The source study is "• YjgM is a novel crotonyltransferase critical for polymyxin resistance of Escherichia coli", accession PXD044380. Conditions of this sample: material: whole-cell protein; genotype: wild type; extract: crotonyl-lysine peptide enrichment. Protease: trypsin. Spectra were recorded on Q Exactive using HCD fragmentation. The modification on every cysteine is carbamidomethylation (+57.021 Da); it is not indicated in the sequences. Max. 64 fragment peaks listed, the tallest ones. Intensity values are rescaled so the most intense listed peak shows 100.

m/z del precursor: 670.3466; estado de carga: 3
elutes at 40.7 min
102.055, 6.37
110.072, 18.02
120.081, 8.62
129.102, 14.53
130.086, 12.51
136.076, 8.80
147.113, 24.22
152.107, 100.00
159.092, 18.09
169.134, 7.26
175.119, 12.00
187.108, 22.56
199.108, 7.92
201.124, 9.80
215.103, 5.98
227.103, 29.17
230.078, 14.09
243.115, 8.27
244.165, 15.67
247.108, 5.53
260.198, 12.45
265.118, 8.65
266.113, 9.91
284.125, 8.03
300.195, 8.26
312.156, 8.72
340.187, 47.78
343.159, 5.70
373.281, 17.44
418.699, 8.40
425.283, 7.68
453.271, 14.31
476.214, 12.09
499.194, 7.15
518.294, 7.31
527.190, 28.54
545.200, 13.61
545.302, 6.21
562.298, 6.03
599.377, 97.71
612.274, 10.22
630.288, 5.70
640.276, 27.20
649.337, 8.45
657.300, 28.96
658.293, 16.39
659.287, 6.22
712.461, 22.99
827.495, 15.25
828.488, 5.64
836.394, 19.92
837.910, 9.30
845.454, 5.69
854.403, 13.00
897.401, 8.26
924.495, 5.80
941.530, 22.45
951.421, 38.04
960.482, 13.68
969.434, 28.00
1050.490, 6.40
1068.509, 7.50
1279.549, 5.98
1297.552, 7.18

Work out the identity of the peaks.
599.377 y5 | 340.187 LPE internal | 951.421 b7-H2O | 227.103 PE internal | 527.190 b4-H2O | 969.434 b7 | 640.276 b5-H2O | 147.113 y1 | 712.461 y6 | 187.108 DV-CO internal | 941.530 y8 | 836.394 b6-H2O | 110.072 imm H | 373.281 y3 | 658.293 b5 | 827.495 y7 | 129.102 y1-H2O | 453.271 LPEL internal | 230.078 ND internal | 545.200 b4 | 854.403 b6 | 130.086 y1-NH3 | 260.198 y2 | 476.214 b7-H2O²⁺ | 136.076 imm Y | 312.156 K(cr)D internal | 265.118 a2 | 418.699 b6-H2O²⁺ | 300.195 y5²⁺ | 199.108 PE-CO internal | 1068.509 b8 | 1050.490 b8-H2O | 102.055 a1 | 562.298 DHIK(cr) internal | 1279.549 b10-H2O | 215.103 DV internal | 924.495 y8-NH3 | 343.159 NDL internal | 630.288 a5

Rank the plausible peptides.
EYDHIK(cr)DVNDLPELLK
Confidence: 99%

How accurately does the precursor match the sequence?
The deviation from the calculated m/z of 670.3457 is +1.3 ppm.

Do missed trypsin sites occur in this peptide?
There are none.

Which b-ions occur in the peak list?
b4, b5, b6, b7 and b8.